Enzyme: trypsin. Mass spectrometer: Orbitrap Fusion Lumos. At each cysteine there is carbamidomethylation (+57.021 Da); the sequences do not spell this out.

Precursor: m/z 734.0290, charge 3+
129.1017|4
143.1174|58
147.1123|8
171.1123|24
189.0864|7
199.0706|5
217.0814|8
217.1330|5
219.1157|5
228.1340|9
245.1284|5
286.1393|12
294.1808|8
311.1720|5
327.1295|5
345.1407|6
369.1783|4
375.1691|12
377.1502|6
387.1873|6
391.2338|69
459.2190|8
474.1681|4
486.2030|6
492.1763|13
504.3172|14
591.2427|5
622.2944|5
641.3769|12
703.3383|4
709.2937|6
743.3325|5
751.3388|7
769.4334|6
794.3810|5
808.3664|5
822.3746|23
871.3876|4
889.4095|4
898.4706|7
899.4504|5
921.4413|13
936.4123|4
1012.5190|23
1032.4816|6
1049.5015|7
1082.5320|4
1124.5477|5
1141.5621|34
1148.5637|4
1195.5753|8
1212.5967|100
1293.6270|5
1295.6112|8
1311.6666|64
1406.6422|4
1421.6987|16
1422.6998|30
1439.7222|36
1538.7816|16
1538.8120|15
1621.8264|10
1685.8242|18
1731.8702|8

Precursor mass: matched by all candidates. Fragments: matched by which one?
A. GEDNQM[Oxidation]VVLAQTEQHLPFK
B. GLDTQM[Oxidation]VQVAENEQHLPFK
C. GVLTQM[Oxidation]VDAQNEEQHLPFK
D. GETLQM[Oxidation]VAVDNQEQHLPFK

B = GLDTQM[Oxidation]VQVAENEQHLPFK.

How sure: 99%
Peaks accounted for: 1212.5967: y10, 391.2338: y3, 1311.6666: y11, 143.1174: a2, 1439.7222: y12, 1141.5621: y9, 1422.6998: y12-17, 171.1123: b2, 1012.5190: y8, 1685.8242: y14, 1538.7816: y13, 504.3172: y4, 492.1763: DTQM[Oxidation] internal, 375.1691: QM[Oxidation]V internal, 286.1393: b3, 641.3769: y5, 1621.8264: y14-64, 228.1340: VQ internal, 294.1808: y2, 147.1123: y1, 217.0814: DT internal, 1195.5753: y10-17, 898.4706: y7, 189.0864: DT-28 internal, 345.1407: DTQ internal, 387.1873: b4, 769.4334: y6, 377.1502: TQM[Oxidation] internal, 245.1284: PF internal, 327.1295: DTQ-18 internal, 199.0706: DT-18 internal, 743.3325: b7-18, 217.1330: PF-28 internal, 369.1783: b4-18, 871.3876: b8-18, 889.4095: b8, 129.1017: y1-18